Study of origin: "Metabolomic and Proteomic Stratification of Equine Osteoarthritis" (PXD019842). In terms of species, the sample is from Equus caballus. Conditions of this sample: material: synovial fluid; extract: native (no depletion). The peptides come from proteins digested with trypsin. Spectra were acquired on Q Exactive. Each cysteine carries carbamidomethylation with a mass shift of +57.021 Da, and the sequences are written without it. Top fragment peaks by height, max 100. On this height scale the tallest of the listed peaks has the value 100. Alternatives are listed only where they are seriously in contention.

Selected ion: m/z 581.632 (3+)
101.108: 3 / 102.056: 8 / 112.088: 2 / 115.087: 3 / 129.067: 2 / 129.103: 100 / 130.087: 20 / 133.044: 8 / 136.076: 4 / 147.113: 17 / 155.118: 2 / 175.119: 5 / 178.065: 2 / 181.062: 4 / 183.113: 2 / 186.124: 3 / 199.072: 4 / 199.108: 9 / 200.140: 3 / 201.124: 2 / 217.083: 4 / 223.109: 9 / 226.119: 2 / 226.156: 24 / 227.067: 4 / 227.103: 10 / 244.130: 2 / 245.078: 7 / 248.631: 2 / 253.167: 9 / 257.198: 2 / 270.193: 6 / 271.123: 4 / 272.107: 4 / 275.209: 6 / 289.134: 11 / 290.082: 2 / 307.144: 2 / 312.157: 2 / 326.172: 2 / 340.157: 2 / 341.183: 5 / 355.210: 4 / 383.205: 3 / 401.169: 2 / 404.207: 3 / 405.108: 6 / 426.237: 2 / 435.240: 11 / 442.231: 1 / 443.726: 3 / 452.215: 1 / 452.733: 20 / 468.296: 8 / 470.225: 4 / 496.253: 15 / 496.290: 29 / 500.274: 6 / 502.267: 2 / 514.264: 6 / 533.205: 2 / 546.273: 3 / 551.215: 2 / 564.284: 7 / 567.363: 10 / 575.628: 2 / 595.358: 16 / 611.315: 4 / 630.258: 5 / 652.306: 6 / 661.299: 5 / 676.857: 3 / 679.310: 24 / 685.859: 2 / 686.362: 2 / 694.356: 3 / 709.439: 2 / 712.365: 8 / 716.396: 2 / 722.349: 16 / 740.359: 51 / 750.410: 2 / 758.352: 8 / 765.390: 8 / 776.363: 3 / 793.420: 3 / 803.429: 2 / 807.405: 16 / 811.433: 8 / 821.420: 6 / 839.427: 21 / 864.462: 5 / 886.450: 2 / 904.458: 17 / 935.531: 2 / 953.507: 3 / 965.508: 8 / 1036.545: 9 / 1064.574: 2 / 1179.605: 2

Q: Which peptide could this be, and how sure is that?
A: EDIRPEVPKDECKK
Reliability: 0.99

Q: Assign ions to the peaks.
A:
- 101.108: imm(K)
- 102.056: a1
- 112.088: imm(R-17)
- 129.103: y1-18
- 130.087: y1-17
- 133.044: imm(C(cam))
- 147.113: y1
- 199.108: internal PE-28
- 217.083: a2
- 226.156: internal PK
- 227.067: b2-18
- 227.103: internal PE
- 244.130: internal KD
- 245.078: b2
- 248.631: b4-18(2+)
- 257.198: y2-18
- 270.193: internal IR
- 275.209: y2
- 289.134: internal CK
- 290.082: internal EC
- 326.172: internal PEV
- 340.157: y5(2+)
- 341.183: internal PKD
- 383.205: internal RPE
- 404.207: y6(2+)
- 405.108: internal DEC
- 435.240: y3
- 443.726: y7-18(2+)
- 452.733: y7(2+)
- 470.225: internal PKDE
- 496.253: b4-18
- 496.290: internal IRPE
- 500.274: y12(3+)
- 502.267: y8(2+)
- 514.264: b4
- 533.205: internal KDEC
- 546.273: y4-18
- 564.284: y4
- 575.628: precursor-18(3+)
- 611.315: b5
- 630.258: internal PKDEC
- 661.299: y5-18
- 679.310: y5
- 712.365: a6
- 722.349: b6-18
- 740.359: b6
- 758.352: internal PKDECK
- 807.405: y6
- 811.433: a7
- 821.420: b7-18
- 839.427: b7
- 886.450: y7-18
- 904.458: y7
- 1064.574: b9
- 1179.605: b10